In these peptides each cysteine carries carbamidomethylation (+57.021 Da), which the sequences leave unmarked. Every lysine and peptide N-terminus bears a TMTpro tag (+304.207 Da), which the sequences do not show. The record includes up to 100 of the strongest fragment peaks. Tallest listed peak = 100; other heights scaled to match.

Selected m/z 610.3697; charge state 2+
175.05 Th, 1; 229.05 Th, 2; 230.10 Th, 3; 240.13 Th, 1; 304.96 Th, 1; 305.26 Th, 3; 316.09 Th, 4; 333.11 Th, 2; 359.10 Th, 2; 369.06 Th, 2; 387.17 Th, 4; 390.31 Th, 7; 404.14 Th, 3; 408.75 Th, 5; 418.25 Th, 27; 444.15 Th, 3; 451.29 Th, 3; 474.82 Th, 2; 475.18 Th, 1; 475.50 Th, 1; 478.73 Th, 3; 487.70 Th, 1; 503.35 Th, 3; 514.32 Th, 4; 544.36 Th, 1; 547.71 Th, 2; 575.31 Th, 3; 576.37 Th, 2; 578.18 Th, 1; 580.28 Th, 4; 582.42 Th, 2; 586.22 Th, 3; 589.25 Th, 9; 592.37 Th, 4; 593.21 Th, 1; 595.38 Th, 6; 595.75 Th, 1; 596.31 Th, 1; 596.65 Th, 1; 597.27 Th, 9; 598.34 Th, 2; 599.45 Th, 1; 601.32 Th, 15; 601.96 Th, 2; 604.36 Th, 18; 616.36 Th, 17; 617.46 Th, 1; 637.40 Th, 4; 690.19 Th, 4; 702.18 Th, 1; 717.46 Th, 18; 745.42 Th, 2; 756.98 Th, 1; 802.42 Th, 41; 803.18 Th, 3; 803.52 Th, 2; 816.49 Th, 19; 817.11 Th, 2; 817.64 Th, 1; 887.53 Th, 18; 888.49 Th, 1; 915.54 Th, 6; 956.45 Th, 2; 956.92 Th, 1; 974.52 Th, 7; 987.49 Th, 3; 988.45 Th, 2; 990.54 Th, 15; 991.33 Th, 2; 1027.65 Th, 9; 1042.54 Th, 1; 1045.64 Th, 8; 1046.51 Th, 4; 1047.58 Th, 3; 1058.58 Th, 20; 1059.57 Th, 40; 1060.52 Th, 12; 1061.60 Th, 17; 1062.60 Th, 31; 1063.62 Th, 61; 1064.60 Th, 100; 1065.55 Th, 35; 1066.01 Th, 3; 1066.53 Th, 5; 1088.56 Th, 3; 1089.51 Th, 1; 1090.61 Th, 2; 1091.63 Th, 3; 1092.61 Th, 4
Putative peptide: LGEIVASAR (90%)
Modified residues: only the fixed ones
Chemical formula: C47[13C]7H95N13[15N]2O16
Calculated mass: 1218.7257 Da
Error: -0.7 ppm
Explained intensity: 32%
Identified fragments:
- 229.05: y2-NH3+
- 316.09: y3-NH3+
- 387.17: y4-NH3+
- 390.31: a1+
- 404.14: y4+
- 418.25: b1+
- 503.35: y5+
- 601.32: p-H2O++
- 604.36: b3+
- 616.36: y6+
- 617.46: y6+ isotope
- 717.46: b4+
- 745.42: y7+
- 802.42: y8+
- 816.49: b5+
- 887.53: b6+
- 888.49: b6+ isotope
- 974.52: b7+
- 1027.65: b8-H2O+
- 1045.64: b8+
- 1046.51: b8+ isotope

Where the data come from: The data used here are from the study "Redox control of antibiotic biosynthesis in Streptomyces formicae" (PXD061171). Sample source (organism): Streptomyces formicae. Sample details: material: whole-cell biomass; medium: SFM agar; time: 5 days growth. Digest: trypsin. Peptides were fragmented with CID and the spectra were recorded on Orbitrap Eclipse. Fragment tolerance: 0.5 m/z.